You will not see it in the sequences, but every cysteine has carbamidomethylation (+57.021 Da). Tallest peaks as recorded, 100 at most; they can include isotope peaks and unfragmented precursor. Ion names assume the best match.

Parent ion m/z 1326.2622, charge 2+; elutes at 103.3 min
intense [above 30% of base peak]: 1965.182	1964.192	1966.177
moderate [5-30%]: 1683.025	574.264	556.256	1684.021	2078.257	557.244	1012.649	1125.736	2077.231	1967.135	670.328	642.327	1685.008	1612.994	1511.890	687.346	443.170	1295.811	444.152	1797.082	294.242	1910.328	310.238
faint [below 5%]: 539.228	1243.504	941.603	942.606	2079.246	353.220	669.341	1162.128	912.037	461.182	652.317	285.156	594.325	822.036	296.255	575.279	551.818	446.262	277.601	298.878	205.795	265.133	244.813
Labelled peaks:
446.262  y4
941.603  y9
1012.649  y10
1125.736  y11
1295.811  y13
1511.890  y15
1797.082  y18
1965.182  y20
461.182  b5
574.264  b6
687.346  b7
443.170  b5-H2O
444.152  b5-NH3
556.256  b6-H2O
557.244  b6-NH3
669.341  b7-H2O
670.328  b7-NH3
285.156  GNI internal
353.220  PAIA internal
942.606  y9 iso1
1966.177  y20 iso1
Suggested sequence: SMAGNIIPAIATTN(+0.98)AVIAGLIVLEGLK, 55%; alternatively SMAGNIIPAIATTNAVIAGLIVLEGLK via the M+1 peak, 35%
Taxon: Homo sapiens
Observed mass: 2650.510 Da

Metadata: Sample: Homo sapiens. The sample: strain: U2OS; treatment: untreated; time: 0 h; extract: His10-SUMO-2 conjugate purification (denaturing). The digest was prepared with trypsin. Note that fragmentation was by HCD.